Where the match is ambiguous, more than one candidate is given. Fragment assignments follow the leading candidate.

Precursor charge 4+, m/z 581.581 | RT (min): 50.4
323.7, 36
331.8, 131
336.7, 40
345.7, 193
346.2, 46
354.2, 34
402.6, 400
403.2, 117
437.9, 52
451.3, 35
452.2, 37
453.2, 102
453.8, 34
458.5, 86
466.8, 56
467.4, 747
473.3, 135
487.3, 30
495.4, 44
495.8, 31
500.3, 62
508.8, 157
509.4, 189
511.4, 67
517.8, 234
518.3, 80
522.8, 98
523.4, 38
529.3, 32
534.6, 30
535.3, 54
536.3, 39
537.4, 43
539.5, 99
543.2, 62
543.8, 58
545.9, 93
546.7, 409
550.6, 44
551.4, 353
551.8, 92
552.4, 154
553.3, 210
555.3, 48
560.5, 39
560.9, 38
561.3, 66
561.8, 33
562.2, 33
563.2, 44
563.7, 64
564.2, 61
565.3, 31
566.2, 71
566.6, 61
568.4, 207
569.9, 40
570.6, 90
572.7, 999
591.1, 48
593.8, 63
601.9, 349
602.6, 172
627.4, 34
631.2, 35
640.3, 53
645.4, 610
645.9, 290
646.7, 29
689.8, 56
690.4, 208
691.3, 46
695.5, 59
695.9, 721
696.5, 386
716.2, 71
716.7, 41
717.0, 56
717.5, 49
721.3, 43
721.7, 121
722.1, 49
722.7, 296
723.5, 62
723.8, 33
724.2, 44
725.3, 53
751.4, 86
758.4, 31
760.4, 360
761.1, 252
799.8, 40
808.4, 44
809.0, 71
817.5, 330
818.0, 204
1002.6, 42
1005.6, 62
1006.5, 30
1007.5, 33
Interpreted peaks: 467.4 = b5^2 | 695.9 = y11^2 | 645.4 = y10^2 | 402.6 = b4^2 or y4^2 | 760.4 = y12^2 | 551.4 = y8^2 | 601.9 = y9^2 | 817.5 = y13^2 | 517.8 = b6^2 | 553.3 = b2 | 690.4 = b3 | 345.7 = b3^2 | 473.3 = y6^2 | 522.8 = y7^2 | 691.3 = b3 iso1 | 452.2 = b1
Suggested sequence: (tmtpro)-FTHNETSTGVAAPVK(tmtpro)R (99%)
Modified residues: a TMTpro tag on the N-terminus and a TMTpro tag on K15; Chemical formula: C90[13C]14H169N25[15N]4O30; Calculated monoisotopic mass: 2322.2941 Da; Matched intensity: 40%; Cleavages seen: 10 of 15; Source protein: Phosphoserine aminotransferase (serC, A0A291QAX7); Termini: one end was not made by the enzyme

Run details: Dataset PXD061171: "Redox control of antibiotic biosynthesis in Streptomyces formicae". Sample species: Streptomyces formicae. Sample conditions: material: whole-cell biomass; medium: SFM agar; time: 5 days growth. Protease: trypsin. Acquisition details: instrument Orbitrap Eclipse, fragmentation CID. Fragment masses are of low resolution, good to about 0.5 m/z.